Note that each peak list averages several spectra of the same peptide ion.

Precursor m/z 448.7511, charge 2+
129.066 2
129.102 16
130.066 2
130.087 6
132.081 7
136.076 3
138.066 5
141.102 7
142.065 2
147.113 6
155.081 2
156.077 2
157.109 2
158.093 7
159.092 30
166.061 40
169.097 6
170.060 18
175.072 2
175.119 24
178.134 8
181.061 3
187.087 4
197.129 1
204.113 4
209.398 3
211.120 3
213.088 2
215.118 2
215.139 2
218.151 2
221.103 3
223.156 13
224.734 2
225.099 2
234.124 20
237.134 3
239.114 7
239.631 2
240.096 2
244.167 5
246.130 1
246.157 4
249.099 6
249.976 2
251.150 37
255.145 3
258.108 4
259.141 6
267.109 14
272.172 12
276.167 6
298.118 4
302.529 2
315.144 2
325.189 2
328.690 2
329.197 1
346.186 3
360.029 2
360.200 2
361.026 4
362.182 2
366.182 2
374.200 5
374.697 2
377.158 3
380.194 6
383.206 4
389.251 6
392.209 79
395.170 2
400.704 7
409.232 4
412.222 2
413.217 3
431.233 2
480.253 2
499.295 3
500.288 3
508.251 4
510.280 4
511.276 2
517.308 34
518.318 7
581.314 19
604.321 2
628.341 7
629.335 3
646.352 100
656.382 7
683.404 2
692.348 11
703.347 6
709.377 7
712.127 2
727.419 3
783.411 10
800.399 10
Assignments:
| m/z | ion |
|---|---|
| 157.109 | y1-H2O |
| 158.093 | y1-NH3 |
| 175.119 | y1 |
| 197.129 | internal-IT-H2O |
| 215.139 | internal-IT |
| 223.156 | a2 |
| 239.114 | internal-HE-CO |
| 240.096 | internal-EQ-H2O |
| 249.099 | internal-HE-H2O |
| 251.150 | b2 |
| 258.108 | internal-EQ |
| 259.141 | y2-NH3 |
| 267.109 | internal-HE |
| 276.167 | y2 |
| 362.182 | b3-H2O |
| 377.158 | internal-HEQ-H2O |
| 380.194 | b3 |
| 383.206 | y6-H2O^2+ |
| 389.251 | y3 |
| 392.209 | y6^2+ |
| 395.170 | internal-HEQ |
| 480.253 | a4 |
| 499.295 | y4-H2O |
| 500.288 | y4-NH3 |
| 508.251 | b4 |
| 517.308 | y4 |
| 518.318 | y4 isotope |
| 628.341 | y5-H2O |
| 629.335 | y5-H2O isotope |
| 646.352 | y5 |
| 783.411 | y6 |
Candidates:
* IHEQITR, probability 0.99
Mods: none; Theoretical neutral mass: 895.4876 Da; Matched intensity: 52%; Protein: Citrate synthase (gltA, P0ABH7); Protein positions: 114-120; Residues whose order the peaks leave open: none

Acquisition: Species: Escherichia coli. Precursor fragmentation: HCD.